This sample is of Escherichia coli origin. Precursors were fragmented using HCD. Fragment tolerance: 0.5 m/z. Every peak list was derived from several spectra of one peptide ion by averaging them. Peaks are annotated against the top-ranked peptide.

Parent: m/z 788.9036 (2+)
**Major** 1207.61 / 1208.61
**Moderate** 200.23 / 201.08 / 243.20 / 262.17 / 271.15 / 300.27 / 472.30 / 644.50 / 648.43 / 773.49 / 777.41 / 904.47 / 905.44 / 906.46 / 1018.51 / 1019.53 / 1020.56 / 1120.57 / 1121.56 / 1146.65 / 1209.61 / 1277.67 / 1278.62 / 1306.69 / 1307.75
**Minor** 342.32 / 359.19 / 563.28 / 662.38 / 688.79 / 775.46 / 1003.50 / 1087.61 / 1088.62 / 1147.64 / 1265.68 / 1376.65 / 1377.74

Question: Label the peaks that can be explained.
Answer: 201.08 = b2, 300.27 = b3, 563.28 = y5, 644.50 = a6, 662.38 = y6, 688.79 = y12^2+, 777.41 = y7, 905.44 = y8, 906.46 = y8 isotope, 1018.51 = y9, 1146.65 = y10, 1147.64 = y10 isotope, 1277.67 = y11, 1376.65 = y12

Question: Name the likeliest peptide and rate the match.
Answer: SIVMQLQDVAESTR [0.99]

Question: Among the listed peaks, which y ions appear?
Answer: y5, y6, y7, y8, y9, y10, y11 and y12.

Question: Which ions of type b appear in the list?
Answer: b2 and b3.